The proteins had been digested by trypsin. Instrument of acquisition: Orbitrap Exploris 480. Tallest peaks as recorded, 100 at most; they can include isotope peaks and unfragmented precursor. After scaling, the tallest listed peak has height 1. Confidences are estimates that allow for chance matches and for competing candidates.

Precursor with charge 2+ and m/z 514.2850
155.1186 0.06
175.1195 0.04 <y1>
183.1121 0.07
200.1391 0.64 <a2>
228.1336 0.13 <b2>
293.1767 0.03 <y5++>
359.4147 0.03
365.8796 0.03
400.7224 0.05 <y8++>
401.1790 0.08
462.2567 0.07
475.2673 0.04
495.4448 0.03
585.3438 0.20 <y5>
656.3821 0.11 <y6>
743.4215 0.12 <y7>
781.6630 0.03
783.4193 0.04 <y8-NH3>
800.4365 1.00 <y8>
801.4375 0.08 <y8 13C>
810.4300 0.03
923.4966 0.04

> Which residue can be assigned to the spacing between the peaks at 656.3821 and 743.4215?
The gap comes to 87.0394. The residue that fits is serine (S), residue mass 87.0320.

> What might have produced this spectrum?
{"NIGSAPNAKR": "confident"}

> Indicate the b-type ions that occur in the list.
b2.

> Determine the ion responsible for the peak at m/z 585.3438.
The identity of the m/z 585.3438 peak is y5: the last 5 residues (PNAKR), charge 1+.

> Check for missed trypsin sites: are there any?
Total missed: 1 (after K9).

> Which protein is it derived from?
ATP synthase subunit f, mitochondrial (ATP17, Q06405), residues 20 to 29.